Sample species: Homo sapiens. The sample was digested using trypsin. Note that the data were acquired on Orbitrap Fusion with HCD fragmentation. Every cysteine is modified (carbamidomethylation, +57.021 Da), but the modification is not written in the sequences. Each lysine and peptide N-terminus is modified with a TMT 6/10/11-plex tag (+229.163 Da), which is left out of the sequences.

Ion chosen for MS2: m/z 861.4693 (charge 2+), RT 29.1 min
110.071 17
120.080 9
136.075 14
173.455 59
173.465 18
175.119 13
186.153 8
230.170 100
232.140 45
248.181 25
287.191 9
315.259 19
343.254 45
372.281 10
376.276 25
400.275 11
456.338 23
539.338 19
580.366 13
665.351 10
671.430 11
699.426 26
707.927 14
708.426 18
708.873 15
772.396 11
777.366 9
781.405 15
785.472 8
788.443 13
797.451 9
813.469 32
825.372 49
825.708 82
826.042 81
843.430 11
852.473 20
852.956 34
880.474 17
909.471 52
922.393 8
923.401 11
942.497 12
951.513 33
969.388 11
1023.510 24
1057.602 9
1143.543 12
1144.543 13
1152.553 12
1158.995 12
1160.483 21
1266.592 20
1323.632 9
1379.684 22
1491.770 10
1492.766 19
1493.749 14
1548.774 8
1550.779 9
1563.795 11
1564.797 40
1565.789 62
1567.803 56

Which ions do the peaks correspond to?
ion	m/z
y3+ +KCE	665.351
y5+ +PF	909.471
y6+ +N	1023.510
y7+ +E	1152.553
y8+ +N	1266.592
y9+ +L	1379.684
b1+ +L	343.254
b2+ +L	456.338
b4+ +NE	699.426
b5+ +N	813.469
b7+ +PF	1057.602
b8++ +K	707.927
a1+	315.259
a4+	671.430
a5+	785.472
prec-H2O++	852.473
prec-NH3++	852.956
immonium F	120.080
cleaved tag	230.170
b8++ 13C	708.426

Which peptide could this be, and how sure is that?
{"LLNENPFKCE": "near certain, 99%"}

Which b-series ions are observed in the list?
b1, b2, b4, b5, b7 and b8.

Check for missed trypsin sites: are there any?
Uncut after K8; total 1.